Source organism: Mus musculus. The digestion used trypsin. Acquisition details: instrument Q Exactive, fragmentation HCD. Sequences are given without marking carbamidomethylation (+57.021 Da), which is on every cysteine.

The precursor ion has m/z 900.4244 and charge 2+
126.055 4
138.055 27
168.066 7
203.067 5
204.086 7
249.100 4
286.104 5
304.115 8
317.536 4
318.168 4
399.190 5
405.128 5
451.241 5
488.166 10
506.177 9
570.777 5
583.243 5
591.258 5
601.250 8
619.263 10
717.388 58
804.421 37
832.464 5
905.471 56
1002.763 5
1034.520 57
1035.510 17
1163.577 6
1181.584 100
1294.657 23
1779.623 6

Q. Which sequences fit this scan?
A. SDSDTLFETSPSSVATR, 0.99

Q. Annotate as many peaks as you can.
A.
- 203.067: b2
- 286.104: internal-SDT-H2O
- 304.115: internal-SDT
- 405.128: b4
- 488.166: b5-H2O
- 506.177: b5
- 601.250: b6-H2O
- 619.263: b6
- 717.388: y7
- 804.421: y8
- 905.471: y9
- 1034.520: y10
- 1163.577: y11-H2O
- 1181.584: y11
- 1294.657: y12

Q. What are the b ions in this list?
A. b2, b4, b5 and b6.